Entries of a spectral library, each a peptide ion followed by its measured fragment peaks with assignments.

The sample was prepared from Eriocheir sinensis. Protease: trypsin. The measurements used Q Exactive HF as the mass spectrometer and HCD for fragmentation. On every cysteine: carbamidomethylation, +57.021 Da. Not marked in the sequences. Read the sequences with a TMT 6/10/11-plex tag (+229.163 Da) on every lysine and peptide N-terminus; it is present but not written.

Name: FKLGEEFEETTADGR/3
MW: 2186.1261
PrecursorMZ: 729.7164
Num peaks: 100
100.051 2
102.055 4 imm. E
107.967 3
110.071 13
112.087 4 imm. R-NH3
115.087 2
116.071 3
120.081 5 imm. F
136.076 5
156.077 6
158.092 7 y1-NH3
173.092 3 internal-TA
173.150 3
175.119 11 y1
176.160 2
183.149 4
211.144 2
215.114 5 y2-NH3
230.170 28 cleaved tag
232.140 100 y2
235.119 4
247.197 8
248.180 16
253.093 2
253.129 7
330.141 4 y3-NH3
347.168 3 y3
349.243 3 a1
353.754 3
367.751 7 b2^2+
376.275 6
377.238 4 b1
410.296 5
418.203 2 y4
424.293 7 b3^2+
452.804 4 b4^2+
479.277 2
503.328 6
507.315 3
517.284 21
517.326 13 b5^2+
517.618 29
519.250 4 y5
526.773 4
540.975 3
541.309 5
550.308 3
550.641 5
567.850 7
581.847 22 b6^2+
598.854 2
600.301 3
620.299 9 y6
640.875 2
641.384 5
649.380 4
655.381 10 b7^2+
693.409 3
699.415 4
705.904 4
715.039 3
715.374 4
719.902 18 b8^2+
723.712 9 precursor-H2O^3+
749.341 7 y7
770.425 3
775.422 9 b9-H2O^2+
775.923 11 b9-H2O^2+ iso1
782.406 2
784.423 15 b9^2+
800.416 3
820.951 2
824.957 3
825.458 5
825.942 6 b10-H2O^2+
834.947 7 b10^2+
854.454 2
867.461 2
874.491 2
874.992 4
876.461 4 b11-H2O^2+
878.383 5 y8
885.472 3 b11^2+
905.951 3 y14^2+
911.983 2 b12-H2O^2+
955.487 2
969.496 2 b13-H2O^2+
978.502 24 b13^2+
980.489 2
1007.000 4
1015.005 9
1015.506 17
1025.451 6 y9
1052.542 2
1053.536 3
1154.500 3 y10
1162.686 2 b6
1340.557 4 y12
1453.644 3 y13
1799.868 2
Reliability: 99%

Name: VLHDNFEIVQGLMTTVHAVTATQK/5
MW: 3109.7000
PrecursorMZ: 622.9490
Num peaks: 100
101.071 13 imm. Q
104.053 8 imm. M
110.072 12 imm. H
119.082 3
143.118 3
145.097 2 internal-TA-CO
173.092 2 internal-TA
186.087 4 internal-QG
209.103 5 internal-HA
228.134 4 internal-VQ
230.113 3 internal-TQ
230.170 6 cleaved tag
237.134 2 internal-VH
243.665 5
244.157 7 y2-NH3^2+
252.671 3 y2^2+
264.155 4
285.155 3 internal-VQG
290.161 2
290.194 2 b3^2+
294.681 2 y3-NH3^2+
303.194 5 y3^2+
308.171 4 internal-VHA
316.131 2
329.239 2 b1
338.182 2 internal-TVH
347.708 5 b4^2+
375.272 2
376.275 42 y1
390.731 3
391.208 3
404.729 18 b5^2+
409.219 2 internal-TVHA
439.229 2 internal-TTVH
442.323 4 b2
455.752 2
464.266 12
478.263 17 b6^2+
486.325 2 y2-H2O
487.307 10 y2-NH3
494.603 3
504.334 28 y2
508.287 2
510.267 4
528.787 10
533.778 2 b7-H2O^2+
533.814 3 y8-H2O^2+
534.273 5 b7-NH3^2+
542.282 5
542.784 100 b7^2+
542.816 4 y8^2+
570.270 2
576.322 2
579.380 4 b3
585.330 14
590.321 3 b8-H2O^2+
590.815 5 b8-NH3^2+
598.826 3
599.326 61 b8^2+
605.381 13 y3
609.334 3
634.863 3
639.857 2 b9-H2O^2+
641.307 4
648.365 2
648.861 18 b9^2+
657.372 2
658.412 2 y4-H2O
676.419 5 y4
684.396 3 y11-H2O^2+
692.372 2
693.400 6 y11^2+
712.890 9 b10^2+
722.373 2
732.890 3 b11-NH3^2+
740.376 4
741.400 22 b11^2+
746.066 2
749.916 3 y12-H2O^2+
758.920 7 y12^2+
760.453 2
777.466 10 y5
783.944 2
797.943 3 b12^2+
808.449 2 b5
811.412 3
823.408 2
834.967 2 y14-H2O^2+
843.972 4 y14^2+
858.522 2 y6-H2O
876.535 5 y6
910.481 2
929.562 2 y7-H2O
947.571 6 y7
955.518 2 b6
993.517 2
1084.539 5
1084.646 2
1197.646 4 b8
1296.715 2 b9
Reliability: 99%

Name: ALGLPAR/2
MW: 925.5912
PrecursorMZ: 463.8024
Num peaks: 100
102.055 6
107.967 2
110.072 19
112.087 14 imm. R-NH3
114.067 2
115.087 9
116.071 9
119.049 1
120.081 1
123.941 1
133.097 1
136.076 8
141.102 10 internal-PA-CO
149.045 4
155.126 1
157.108 5 y1-H2O
158.092 12 y1-NH3
160.596 1
167.055 4
169.097 19 internal-PA
173.150 4
175.111 2
175.119 99 y1
175.127 2
176.074 1
176.160 1
186.124 9
186.153 5
187.108 1
188.160 4
223.063 2
225.043 4
229.129 9 y2-NH3
230.158 2
230.170 53 cleaved tag
246.156 1 y2
248.181 14
268.165 1 internal-GLP
273.212 11 a1
283.176 7
288.202 5
301.188 1
301.207 24 b1
308.172 2
309.156 1
317.202 6
326.182 61 y3-NH3
329.239 1
342.017 5
343.014 1
343.209 12 y3
343.253 4
359.028 16
360.028 32
361.025 20
376.276 14
386.261 1
386.296 5 a2
399.277 2
401.284 2
402.284 2
414.292 10 b2
423.079 1
427.934 1
428.752 2
430.089 7
430.284 4
431.086 5
436.276 4
439.266 2 y4-NH3
442.794 2
454.797 6 precursor-H2O^2+
456.294 3 y4
456.337 1
459.751 6
471.313 58 b3
471.347 1
472.284 1
485.773 2
489.358 2
490.320 2
513.314 12 y5
516.292 2
531.332 1
550.293 2
556.402 31 a4
583.393 2
584.397 100 b4
608.318 1
626.398 21 y6
681.450 5 b5
697.436 17
724.492 7 a6
751.450 1
752.489 16 b6
754.456 4
768.472 10
769.471 43
771.481 47
772.479 61
Reliability: 98%

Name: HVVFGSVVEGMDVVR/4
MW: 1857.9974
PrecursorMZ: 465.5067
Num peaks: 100
102.055 30 imm. E
104.053 23 imm. M
112.087 2 imm. R-NH3
113.071 17
116.071 3
120.081 27 imm. F
132.102 2
136.076 6
141.066 2
141.102 2
142.098 4
145.061 2 internal-GS
158.092 5 y1-NH3
159.113 4 internal-SV-CO
161.074 10 internal-GM-CO
169.060 3 internal-EG-H2O
171.149 5 internal-VV-CO
173.149 4
175.119 34 y1
187.071 3 internal-EG
187.107 7 internal-SV
189.069 5 internal-GM
199.144 3 internal-VV
201.123 5 internal-VE-CO
205.097 3 internal-FG
215.103 5 internal-DV
219.655 2
229.118 6 internal-VE
230.170 21 cleaved tag
233.652 5 b2^2+
247.074 3 internal-MD
247.144 2 internal-VF
248.181 3
257.160 10 y2-NH3
269.189 15
271.678 2
274.118 28 internal-FGS-H2O
274.187 22 y2
283.186 14 b3^2+
285.839 3
286.140 4 internal-VEG
292.129 6 internal-FGS
300.101 6
304.096 7 internal-GMD
339.233 8 a1
341.708 3
342.723 6
356.720 14 b4^2+
361.025 3
362.026 5
366.225 4
367.229 100 b1
369.122 2
373.187 3
373.255 34 y3
375.169 2
376.275 6
385.231 22 b5^2+
403.164 3 internal-GMDV
405.744 2
414.291 2
414.750 7
415.128 8
419.240 4
419.742 97 b6-H2O^2+
422.307 2
428.747 17 b6^2+
432.087 3
435.244 2
438.302 19 a2
455.278 4
469.276 16 b7-H2O^2+
471.255 2 y4-NH3
478.281 4 b7^2+
486.201 2
488.282 54 y4
523.342 3
537.370 2 a3
542.351 2
548.361 3
564.363 2
565.365 53 b3
613.387 3
619.323 12 y5
676.344 48 y6
682.407 6
685.406 2
700.419 5
702.433 2
712.432 6 b4
769.455 8 b5
787.376 14 y7-H2O
805.386 30 y7
828.491 3 a6
837.477 2
838.476 35 b6-H2O
856.487 20 b6
927.562 2 a7
937.546 5 b7-H2O
955.556 8 b7
Reliability: 99%

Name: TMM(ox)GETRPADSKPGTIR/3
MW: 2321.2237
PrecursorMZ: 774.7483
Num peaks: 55
107.967 9
123.941 1
139.915 1
173.150 1
175.119 8 y1
230.170 6 cleaved tag
247.197 1
248.181 2
303.223 2 a1
331.218 2 b1
462.258 1 b2
494.310 5 y7^2+
494.757 4
526.756 2 b7^2+
543.324 3 y5
636.316 10
668.314 5 b10^2+
701.381 2
703.364 2
722.717 1
724.071 3
728.744 4
731.360 6 b5-CH4SO
733.067 1
733.406 4
738.741 4
742.071 1
747.411 7
747.741 17
753.082 8
753.415 100 precursor-CH4SO^3+
755.408 1
755.931 2 y12-NH3^2+
760.072 2
764.444 14 y12^2+
768.743 4 precursor-H2O^3+
769.074 8 precursor-NH3^3+
795.357 3 b5
857.473 1 y14^2+
914.496 4
956.503 1
964.510 2
987.614 11 y7
1007.028 1
1015.040 2
1022.045 1
1029.052 1
1034.539 1
1042.550 2
1050.555 1
1051.058 5
1074.553 1 b16^2+
1083.052 1
1084.557 3
1270.732 4 y10
Reliability: 95%